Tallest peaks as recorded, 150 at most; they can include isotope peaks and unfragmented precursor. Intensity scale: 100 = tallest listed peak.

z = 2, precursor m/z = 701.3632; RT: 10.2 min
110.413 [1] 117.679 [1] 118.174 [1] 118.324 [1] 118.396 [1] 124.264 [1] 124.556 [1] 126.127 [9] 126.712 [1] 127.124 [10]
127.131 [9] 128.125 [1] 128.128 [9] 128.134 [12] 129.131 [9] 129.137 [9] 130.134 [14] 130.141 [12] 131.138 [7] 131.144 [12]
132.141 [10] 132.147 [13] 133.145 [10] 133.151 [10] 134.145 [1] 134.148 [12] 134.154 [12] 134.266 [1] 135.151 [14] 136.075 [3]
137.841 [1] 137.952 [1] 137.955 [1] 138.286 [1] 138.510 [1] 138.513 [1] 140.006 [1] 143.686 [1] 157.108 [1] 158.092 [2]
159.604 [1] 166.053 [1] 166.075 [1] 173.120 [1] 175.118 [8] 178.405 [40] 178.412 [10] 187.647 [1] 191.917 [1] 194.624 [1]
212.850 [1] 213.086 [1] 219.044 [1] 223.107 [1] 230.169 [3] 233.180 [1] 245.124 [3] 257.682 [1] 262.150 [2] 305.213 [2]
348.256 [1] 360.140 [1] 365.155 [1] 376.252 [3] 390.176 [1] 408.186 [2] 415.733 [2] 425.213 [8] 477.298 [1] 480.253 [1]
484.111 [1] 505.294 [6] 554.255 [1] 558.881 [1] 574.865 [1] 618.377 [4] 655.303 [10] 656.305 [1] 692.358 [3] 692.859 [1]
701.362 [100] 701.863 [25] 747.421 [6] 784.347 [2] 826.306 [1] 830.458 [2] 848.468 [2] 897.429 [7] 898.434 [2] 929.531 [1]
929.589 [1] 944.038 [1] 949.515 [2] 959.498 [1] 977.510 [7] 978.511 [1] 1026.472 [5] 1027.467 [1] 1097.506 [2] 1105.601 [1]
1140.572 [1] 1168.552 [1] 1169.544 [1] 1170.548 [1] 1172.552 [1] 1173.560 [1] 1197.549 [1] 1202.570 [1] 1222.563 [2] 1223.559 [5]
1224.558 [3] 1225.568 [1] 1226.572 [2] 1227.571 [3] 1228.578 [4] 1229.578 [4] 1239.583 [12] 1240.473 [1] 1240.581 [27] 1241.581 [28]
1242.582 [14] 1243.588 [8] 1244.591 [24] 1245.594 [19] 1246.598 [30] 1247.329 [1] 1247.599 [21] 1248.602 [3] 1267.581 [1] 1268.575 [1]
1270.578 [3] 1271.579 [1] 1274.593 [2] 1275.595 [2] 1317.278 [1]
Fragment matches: 126.127 (tag reporter), 127.124 (tag reporter), 127.131 (tag reporter), 128.125 (tag reporter), 128.128 (tag reporter), 128.134 (tag reporter), 129.131 (tag reporter), 129.137 (tag reporter), 130.134 (tag reporter), 130.141 (tag reporter), 131.138 (tag reporter), 131.144 (tag reporter), 132.141 (tag reporter), 132.147 (tag reporter), 133.145 (tag reporter), 133.151 (tag reporter), 134.145 (tag reporter), 134.148 (tag reporter), 134.154 (tag reporter), 135.151 (tag reporter), 136.075 (immonium Y), 157.108 (y(1)-H2O), 158.092 (y(1)-NH3), 175.118 (y(1)), 245.124 (y(2)-NH3), 262.150 (y(2)), 305.213 (whole tag), 348.256 (a(1)), 360.140 (int(ETE)), 376.252 (b(1)), 408.186 (y(3)-NH3), 425.213 (y(3)), 477.298 (a(2)), 505.294 (b(2)), 554.255 (y(4)), 618.377 (b(3)), 655.303 (y(5)), 656.305 (y(5) 13C), 692.358 (parent-H2O^2), 692.859 (parent-H2O^2 13C), 701.362 (parent^2), 701.863 (parent^2 13C), 747.421 (b(4)), 784.347 (y(6)), 830.458 (b(5)-H2O), 848.468 (b(5)), 897.429 (y(7)), 898.434 (y(7) 13C), 949.515 (a(6)), 959.498 (b(6)-H2O), 977.510 (b(6)), 978.511 (b(6) 13C), 1026.472 (y(8)), 1027.467 (y(8) 13C), 1140.572 (b(7))
Candidate: (tmtpro)-AEIETEYSR
Posterior probability: 0.99
Other possibilities: none
Modified residues: a TMTpro tag on the N-terminus | Elemental formula: C54[13C]7H97N13[15N]2O22 | Precursor mass error: +0.7 ppm | Source protein: SLIT-ROBO Rho GTPase-activating protein 1 (SRGAP1, Q7Z6B7) | Taxon: Homo sapiens | Observed mass: 1400.712 Da | Stretches of unproven order: none

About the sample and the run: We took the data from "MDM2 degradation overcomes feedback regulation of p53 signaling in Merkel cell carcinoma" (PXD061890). Sample species: Homo sapiens. For digestion, trypsin was used. The instrument was Orbitrap Fusion Lumos, and the fragmentation method was HCD.